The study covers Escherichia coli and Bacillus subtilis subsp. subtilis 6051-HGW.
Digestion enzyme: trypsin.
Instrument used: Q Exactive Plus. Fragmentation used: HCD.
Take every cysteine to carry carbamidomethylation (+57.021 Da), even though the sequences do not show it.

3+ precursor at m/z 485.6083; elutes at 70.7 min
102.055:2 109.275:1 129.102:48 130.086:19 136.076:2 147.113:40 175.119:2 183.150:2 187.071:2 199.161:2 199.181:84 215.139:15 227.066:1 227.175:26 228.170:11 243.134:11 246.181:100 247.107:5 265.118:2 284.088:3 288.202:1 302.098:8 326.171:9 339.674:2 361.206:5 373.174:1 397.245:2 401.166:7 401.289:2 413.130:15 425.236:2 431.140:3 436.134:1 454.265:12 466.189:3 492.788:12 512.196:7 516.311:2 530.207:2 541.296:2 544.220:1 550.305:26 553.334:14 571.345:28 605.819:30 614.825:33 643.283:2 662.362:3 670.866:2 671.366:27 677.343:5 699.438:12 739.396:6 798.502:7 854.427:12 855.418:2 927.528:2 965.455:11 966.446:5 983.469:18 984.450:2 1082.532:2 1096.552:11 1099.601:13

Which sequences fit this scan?
ILEN[Deamidated]GEVKPLDVK - 0.99

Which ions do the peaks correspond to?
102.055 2 imm(E)
109.275 1 ?
129.102 48 y1-H2O
130.086 19 y1-NH3
136.076 2 ?
147.113 40 y1
175.119 2 ?
183.150 2 ?
187.071 2 int(GE)
199.161 2 ?
199.181 84 a2
215.139 15 int(LE-CO)
227.066 1 ?
227.175 26 b2
228.170 11 y2-H2O
243.134 11 int(LE)
246.181 100 y2
247.107 5 ?
265.118 2 ?
284.088 3 int(EN[Deamidated]G-H2O)
288.202 1 ?
302.098 8 int(EN[Deamidated]G)
326.171 9 int(PLD)
339.674 2 ?
361.206 5 y3
373.174 1 ?
397.245 2 ?
401.166 7 int(N[Deamidated]GEV)
401.289 2 ?
413.130 15 ?
425.236 2 int(PLDV)
431.140 3 int(EN[Deamidated]GE)
436.134 1 ?
454.265 12 int(EVKP)
466.189 3 ?
492.788 12 y9 2+
512.196 7 ?
516.311 2 ?
530.207 2 ?
541.296 2 y10-H2O 2+
544.220 1 ?
550.305 26 y10 2+
553.334 14 y5-H2O
571.345 28 y5
605.819 30 y11-H2O 2+
614.825 33 y11 2+
643.283 2 ?
662.362 3 y12-H2O 2+
670.866 2 ?
671.366 27 y12 2+
677.343 5 ?
699.438 12 y6
739.396 6 ?
798.502 7 y7
854.427 12 ?
855.418 2 ?
927.528 2 ?
965.455 11 ?
966.446 5 ?
983.469 18 ?
984.450 2 ?
1082.532 2 ?
1096.552 11 ?
1099.601 13 y10